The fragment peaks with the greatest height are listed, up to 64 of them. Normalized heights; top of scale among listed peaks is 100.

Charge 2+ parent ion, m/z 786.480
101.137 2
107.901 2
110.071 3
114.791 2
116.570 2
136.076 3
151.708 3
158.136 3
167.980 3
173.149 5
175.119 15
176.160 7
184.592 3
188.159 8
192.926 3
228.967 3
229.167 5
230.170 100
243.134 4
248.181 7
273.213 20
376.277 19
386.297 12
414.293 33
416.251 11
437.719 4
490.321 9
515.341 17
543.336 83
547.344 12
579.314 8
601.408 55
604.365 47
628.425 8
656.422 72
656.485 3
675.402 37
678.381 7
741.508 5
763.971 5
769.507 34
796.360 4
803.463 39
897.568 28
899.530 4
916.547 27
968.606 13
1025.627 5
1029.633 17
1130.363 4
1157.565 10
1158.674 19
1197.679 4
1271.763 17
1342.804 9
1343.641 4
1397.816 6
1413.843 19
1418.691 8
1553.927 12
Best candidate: [TMT6plex]-AIELIQAGGNK[TMT6plex] (99%)
Calculated monoisotopic mass: 1570.9448 Da; Cleavages seen: 10 of 10; Protein: Membrane-associated guanylate kinase, WW and PDZ domain-containing protein 3 (MAGI3, A0A8C0P4L5); Protein's organism: Canis lupus
Ion assignments: 230.17 = whole tag; 543.34 = b3; 656.42 = b4; 604.37 = y4; 803.46 = y6; 675.40 = y5; 769.51 = b5; 414.29 = b2; 897.57 = b6; 916.55 = y7; 273.21 = a1; 1158.67 = y9; 376.28 = y1; 515.34 = a3; 1029.63 = y8; 1271.76 = y10; 968.61 = b7; 547.34 = y3; 386.30 = a2; 490.32 = y2; 628.43 = a4; 741.51 = a5; 1025.63 = b8; 243.13 = internal IE

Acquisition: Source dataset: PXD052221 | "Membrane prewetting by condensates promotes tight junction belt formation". Derived from Canis lupus familiaris. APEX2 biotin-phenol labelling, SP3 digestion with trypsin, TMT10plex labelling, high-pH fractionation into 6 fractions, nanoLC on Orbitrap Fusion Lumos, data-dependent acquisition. Recorded for this sample: strain: MDCK-II. The digest was prepared with trypsin. MS/MS acquired on Orbitrap Fusion Lumos.